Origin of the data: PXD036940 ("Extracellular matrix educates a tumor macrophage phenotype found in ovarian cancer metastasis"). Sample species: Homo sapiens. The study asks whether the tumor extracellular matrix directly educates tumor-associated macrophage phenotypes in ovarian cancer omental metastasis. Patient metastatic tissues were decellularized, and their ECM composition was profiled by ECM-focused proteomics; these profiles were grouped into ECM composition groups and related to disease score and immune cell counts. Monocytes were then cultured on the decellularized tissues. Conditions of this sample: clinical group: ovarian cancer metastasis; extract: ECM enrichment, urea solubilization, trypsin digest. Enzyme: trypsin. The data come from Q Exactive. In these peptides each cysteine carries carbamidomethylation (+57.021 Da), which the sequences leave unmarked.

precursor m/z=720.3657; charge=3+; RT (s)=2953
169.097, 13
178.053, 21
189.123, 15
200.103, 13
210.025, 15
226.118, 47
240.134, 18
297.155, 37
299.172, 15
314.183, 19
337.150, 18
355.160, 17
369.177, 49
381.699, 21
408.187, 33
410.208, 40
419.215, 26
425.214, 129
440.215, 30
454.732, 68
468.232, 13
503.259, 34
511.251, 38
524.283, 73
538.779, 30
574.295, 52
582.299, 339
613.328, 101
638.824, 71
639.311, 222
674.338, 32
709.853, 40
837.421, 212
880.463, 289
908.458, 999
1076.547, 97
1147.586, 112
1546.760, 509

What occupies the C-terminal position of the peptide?
Residue: alanine (A).

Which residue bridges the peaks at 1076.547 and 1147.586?
They sit 71.039 apart, and that matches alanine (A) (residue mass 71.037).

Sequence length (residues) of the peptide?
Residue count: 23.

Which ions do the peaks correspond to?
b10 908.458
b17 1546.760
b6 582.299
a10 880.463
b9 837.421
internal-AQPQ 425.214
b13 1147.586
y6 613.328
b12 1076.547
internal-PQAQV 524.283
b14²⁺ 638.824
b10²⁺ 454.732
b13²⁺ 574.295
internal-PAAE 369.177
internal-QP 226.118
b16²⁺ 709.853
b9-H2O²⁺ 410.208
internal-PAAEAA 511.251
internal-AQP 297.155
b11²⁺ 503.259
b15²⁺ 674.338
internal-PAAEA 440.215
b12²⁺ 538.779
b9²⁺ 419.215
b8-H2O²⁺ 381.699
internal-PAA 240.134
internal-PAAD 355.160
y2 189.123
y3-H2O 299.172
internal-AQ 200.103
internal-PA 169.097

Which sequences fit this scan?
ARPAADPTGAPAAEAAQPQAQVA, 0.99

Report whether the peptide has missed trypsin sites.
Missed sites: 0.